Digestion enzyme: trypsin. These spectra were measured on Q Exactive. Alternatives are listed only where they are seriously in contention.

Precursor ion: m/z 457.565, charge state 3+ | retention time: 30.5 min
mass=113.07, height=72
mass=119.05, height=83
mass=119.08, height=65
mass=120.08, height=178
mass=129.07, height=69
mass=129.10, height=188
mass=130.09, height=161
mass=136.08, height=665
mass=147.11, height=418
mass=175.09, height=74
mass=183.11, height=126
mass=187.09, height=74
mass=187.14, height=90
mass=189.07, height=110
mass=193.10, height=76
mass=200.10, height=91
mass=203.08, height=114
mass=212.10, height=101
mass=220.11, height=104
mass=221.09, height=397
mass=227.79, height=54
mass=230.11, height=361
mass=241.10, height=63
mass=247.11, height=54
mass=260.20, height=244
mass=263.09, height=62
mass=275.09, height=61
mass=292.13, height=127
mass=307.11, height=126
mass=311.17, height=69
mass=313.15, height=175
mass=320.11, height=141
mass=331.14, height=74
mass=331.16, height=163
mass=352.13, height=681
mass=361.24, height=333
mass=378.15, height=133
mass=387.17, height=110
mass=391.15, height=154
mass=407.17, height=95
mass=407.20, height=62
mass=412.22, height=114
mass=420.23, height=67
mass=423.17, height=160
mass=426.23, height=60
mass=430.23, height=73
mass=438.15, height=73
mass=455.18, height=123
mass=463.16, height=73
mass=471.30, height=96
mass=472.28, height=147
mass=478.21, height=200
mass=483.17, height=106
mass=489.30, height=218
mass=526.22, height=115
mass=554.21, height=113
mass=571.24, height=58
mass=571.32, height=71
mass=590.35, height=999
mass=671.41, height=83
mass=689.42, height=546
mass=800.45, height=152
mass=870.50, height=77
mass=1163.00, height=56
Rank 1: YGMMAQVTQTLK
Est. probability: 99%
Molecular formula: C59H99N15O18S2; Bond coverage: 10 of 11; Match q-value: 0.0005; Stretches of unproven order: Y1-G2
Fragment assignments:
| m/z | ion |
|---|---|
| 590.35 | y5 |
| 352.13 | b3 |
| 136.08 | imm. Y |
| 689.42 | y6 |
| 147.11 | y1 |
| 221.09 | b2 |
| 230.11 | int TQ |
| 361.24 | y3 |
| 260.20 | y2 |
| 489.30 | y4 |
| 129.10 | y1-H2O |
| 313.15 | int TQT-H2O |
| 331.16 | int TQT |
| 130.09 | y1-NH3 |
| 391.15 | int GMMA |
| 800.45 | y7-NH3 |
| 472.28 | y4-NH3 |
| 320.11 | int GMM |
| 455.18 | a4 |
| 526.22 | a5 |
| 203.08 | b2-H2O |
| 554.21 | b5 |
| 189.07 | int GM |
| 483.17 | b4 |
| 212.10 | int TQ-H2O |
| 471.30 | y4-H2O |
| 200.10 | int AQ |
| 671.41 | y6-H2O |
| 870.50 | y8-H2O |
| 193.10 | a2 |
| 331.14 | int MAQ |
| 430.23 | int VTQT |
| 263.09 | int MM |